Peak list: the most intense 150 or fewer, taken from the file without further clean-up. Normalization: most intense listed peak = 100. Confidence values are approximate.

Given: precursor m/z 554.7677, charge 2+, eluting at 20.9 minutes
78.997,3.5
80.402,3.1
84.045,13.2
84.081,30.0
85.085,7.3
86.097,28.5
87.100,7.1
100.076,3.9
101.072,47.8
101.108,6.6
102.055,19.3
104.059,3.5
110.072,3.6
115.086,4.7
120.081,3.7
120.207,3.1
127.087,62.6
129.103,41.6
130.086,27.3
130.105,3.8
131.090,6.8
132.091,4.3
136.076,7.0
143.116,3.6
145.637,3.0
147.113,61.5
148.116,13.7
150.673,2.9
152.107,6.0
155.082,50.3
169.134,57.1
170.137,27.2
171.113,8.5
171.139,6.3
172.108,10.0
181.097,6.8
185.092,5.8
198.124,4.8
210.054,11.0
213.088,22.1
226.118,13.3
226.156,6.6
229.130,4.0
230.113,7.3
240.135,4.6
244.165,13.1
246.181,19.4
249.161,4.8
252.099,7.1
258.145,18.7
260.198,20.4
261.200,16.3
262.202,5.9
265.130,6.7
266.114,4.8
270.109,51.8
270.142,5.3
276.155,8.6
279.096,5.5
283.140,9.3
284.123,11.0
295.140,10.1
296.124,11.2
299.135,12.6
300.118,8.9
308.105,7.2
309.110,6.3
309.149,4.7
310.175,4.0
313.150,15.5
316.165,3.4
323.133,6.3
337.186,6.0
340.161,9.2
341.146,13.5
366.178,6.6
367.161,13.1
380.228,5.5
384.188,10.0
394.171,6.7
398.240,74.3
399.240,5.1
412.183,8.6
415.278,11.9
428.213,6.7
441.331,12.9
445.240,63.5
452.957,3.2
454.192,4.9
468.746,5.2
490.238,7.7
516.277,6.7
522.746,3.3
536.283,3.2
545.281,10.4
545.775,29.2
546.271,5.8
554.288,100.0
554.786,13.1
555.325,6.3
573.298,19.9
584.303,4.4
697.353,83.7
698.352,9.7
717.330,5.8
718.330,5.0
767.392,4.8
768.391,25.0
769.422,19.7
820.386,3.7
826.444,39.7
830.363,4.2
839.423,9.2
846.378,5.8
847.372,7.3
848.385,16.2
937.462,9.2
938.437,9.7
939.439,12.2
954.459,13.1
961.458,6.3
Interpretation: GPDAAP(ox)GEPGPK 0.90
Modified residues: oxidation on P6
Formula: C47H73N13O18
Theoretical neutral mass: 1107.5197 Da
Bonds covered: 8 of 11
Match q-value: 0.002
Protein's organism: Caenorhabditis elegans
Neutral mass: 1107.521 Da
Peaks accounted for: {"147.113": "y1", "244.165": "y2", "398.240": "y4", "584.303": "y6", "697.353": "y7", "768.391": "y8", "839.423": "y9", "954.459": "y10", "155.082": "b2", "270.109": "b3", "341.146": "b4", "412.183": "b5", "129.103": "y1-H2O", "130.086": "y1-NH3", "226.156": "y2-H2O", "380.228": "y4-H2O", "252.099": "b3-H2O", "323.133": "b4-H2O", "394.171": "b5-H2O", "127.087": "a2", "313.150": "a4", "384.188": "a5", "284.123": "int. PDA", "300.118": "int. P(ox)GE", "454.192": "int. P(ox)GEPG", "84.045": "immonium E-H2O", "84.081": "immonium K-NH3", "101.108": "immonium K", "102.055": "immonium E", "85.085": "immonium K-NH3 M+1", "130.105": "y1-H2O M+1", "131.090": "y1-NH3 M+1", "148.116": "y1 M+1", "399.240": "y4 M+1", "698.352": "y7 M+1"}

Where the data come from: Organisms in this study: Caenorhabditis elegans and Homo sapiens. Digestion was done with trypsin. Acquired on Q Exactive HF with HCD.